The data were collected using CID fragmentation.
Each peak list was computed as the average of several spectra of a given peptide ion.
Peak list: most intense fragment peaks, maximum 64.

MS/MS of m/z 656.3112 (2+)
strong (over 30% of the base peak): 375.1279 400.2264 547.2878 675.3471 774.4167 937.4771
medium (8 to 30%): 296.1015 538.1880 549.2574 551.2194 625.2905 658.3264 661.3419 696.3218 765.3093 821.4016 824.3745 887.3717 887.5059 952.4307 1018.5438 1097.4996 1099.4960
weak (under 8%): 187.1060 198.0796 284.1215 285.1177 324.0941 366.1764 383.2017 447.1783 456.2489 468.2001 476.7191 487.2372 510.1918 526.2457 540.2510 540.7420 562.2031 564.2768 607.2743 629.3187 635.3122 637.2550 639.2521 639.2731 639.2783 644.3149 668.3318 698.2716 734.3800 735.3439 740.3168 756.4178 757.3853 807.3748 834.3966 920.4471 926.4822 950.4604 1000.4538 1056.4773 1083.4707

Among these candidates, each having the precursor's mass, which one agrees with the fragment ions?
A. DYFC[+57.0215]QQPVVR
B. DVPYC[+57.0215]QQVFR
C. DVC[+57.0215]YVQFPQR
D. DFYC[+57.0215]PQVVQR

The answer is C, DVC[+57.0215]YVQFPQR. Matched ions (b and y): 0 for A, 3 for B, 11 for C and 0 for D.

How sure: secure, 99%
Fragment ions: a2 at 187.1060, C[+57.0215]Y-28 internal at 296.1015, C[+57.0215]Y internal at 324.0941, b3 at 375.1279, y3-17 at 383.2017, y3 at 400.2264, a4 at 510.1918, b4 at 538.1880, y8-17^2+ at 540.7420, y4 at 547.2878, y8^2+ at 549.2574, C[+57.0215]YVQ internal at 551.2194, b5 at 637.2550, y5-17 at 658.3264, y5 at 675.3471, y6-17 at 757.3853, b6 at 765.3093, y6 at 774.4167, y7-17 at 920.4471, y7 at 937.4771, y8 at 1097.4996